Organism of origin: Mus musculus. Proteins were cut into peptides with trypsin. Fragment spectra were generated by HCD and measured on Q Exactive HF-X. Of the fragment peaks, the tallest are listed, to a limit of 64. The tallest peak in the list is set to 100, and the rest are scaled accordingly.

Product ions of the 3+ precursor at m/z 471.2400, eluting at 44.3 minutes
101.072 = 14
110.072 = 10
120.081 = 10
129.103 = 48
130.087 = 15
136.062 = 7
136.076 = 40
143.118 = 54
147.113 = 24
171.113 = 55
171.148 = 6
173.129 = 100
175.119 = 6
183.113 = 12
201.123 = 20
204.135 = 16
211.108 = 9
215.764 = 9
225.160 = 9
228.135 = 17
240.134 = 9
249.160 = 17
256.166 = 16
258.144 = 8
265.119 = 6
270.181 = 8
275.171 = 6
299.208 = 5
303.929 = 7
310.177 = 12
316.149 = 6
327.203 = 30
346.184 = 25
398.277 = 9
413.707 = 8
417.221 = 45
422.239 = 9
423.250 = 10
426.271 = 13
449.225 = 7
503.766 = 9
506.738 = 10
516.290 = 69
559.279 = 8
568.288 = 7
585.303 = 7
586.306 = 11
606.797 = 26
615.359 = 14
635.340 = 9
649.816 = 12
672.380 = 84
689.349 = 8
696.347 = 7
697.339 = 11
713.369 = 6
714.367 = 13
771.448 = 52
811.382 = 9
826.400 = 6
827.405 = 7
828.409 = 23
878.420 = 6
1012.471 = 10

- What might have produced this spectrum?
  LYEKENPDIYK
Certainty: 0.90

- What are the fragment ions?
  m/z 516.290: b4-H2O
m/z 129.103: y1-H2O
m/z 136.076: imm Y
m/z 147.113: y1
m/z 249.160: a2
m/z 130.087: y1-NH3
m/z 310.177: y2
m/z 649.816: y10++
m/z 503.766: y8++
m/z 635.340: y5
m/z 559.279: y9-H2O++
m/z 568.288: y9++
m/z 878.420: y7
Likely co-fragmented peptide: AVVGVVAGGGR, charge 2, m/z 471.28; its peaks: b2 171.113, y1 175.119, b3 270.181, b4 327.203, y4 346.184, y5 417.221, b5 426.271, y7 615.359, y8 672.380, y9 771.448